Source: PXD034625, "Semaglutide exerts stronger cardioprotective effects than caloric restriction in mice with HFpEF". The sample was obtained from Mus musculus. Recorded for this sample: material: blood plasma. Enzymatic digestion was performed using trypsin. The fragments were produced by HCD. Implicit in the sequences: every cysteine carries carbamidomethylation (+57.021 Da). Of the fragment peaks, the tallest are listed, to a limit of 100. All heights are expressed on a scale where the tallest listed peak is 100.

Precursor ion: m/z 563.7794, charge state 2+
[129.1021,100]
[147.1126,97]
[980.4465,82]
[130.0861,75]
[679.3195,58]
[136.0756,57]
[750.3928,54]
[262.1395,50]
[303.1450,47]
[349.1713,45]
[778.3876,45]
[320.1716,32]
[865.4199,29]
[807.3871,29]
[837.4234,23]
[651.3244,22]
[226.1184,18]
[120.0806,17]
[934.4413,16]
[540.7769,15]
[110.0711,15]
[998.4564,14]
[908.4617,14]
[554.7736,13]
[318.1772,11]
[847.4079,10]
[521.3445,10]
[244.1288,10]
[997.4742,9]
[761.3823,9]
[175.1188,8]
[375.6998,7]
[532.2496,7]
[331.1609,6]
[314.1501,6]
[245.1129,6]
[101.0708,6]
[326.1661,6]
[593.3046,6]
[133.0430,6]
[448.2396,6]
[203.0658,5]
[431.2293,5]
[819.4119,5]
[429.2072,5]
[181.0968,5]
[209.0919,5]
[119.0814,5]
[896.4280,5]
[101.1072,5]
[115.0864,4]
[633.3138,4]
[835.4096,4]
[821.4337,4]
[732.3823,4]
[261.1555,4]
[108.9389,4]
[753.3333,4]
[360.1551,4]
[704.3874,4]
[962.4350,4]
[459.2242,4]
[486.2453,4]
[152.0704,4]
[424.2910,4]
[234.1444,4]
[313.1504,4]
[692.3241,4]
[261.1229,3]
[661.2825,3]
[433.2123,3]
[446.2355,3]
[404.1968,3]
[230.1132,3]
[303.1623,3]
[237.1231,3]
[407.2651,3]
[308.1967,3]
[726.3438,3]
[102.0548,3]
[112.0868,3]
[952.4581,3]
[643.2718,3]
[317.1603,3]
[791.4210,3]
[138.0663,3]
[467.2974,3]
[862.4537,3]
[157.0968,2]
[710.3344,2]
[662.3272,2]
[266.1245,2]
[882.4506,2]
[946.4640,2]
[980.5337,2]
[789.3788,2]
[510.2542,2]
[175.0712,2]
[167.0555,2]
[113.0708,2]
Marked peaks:
147.11 → y1
262.14 → y2
349.17 → y3
448.24 → y4
710.33 → y6
807.39 → y7
404.20 → y7(2+)
320.17 → b2
532.25 → b4
679.32 → b5
778.39 → b6
865.42 → b7
433.21 → b7(2+)
980.45 → b8
129.10 → y1-H2O
130.09 → y1-NH3
244.13 → y2-H2O
245.11 → y2-NH3
331.16 → y3-H2O
692.32 → y6-H2O
789.38 → y7-H2O
946.46 → y8-NH3
303.15 → b2-NH3
847.41 → b7-H2O
962.44 → b8-H2O
651.32 → a5
750.39 → a6
837.42 → a7
554.77 → prec-H2O(2+)
175.07 → int. SD-CO
203.07 → int. SD
360.16 → int. PS(fo)F
459.22 → int. PS(fo)FV
661.28 → int. PS(fo)FVSD
101.11 → Imm-K
112.09 → Imm-R-NH3
120.08 → Imm-F
136.08 → Imm-Y
ID: YRPS(fo)FVSDK
Estimated confidence: high, 90%
Other possibilities: n/a
Chemical formula: C51H75N13O16
Monoisotopic mass: 1125.5455 Da
Precursor mass error: -1.1 ppm
Explained intensity: 74%
Observed mass: 1125.544 Da
Order not shown by the fragments: Y1-R2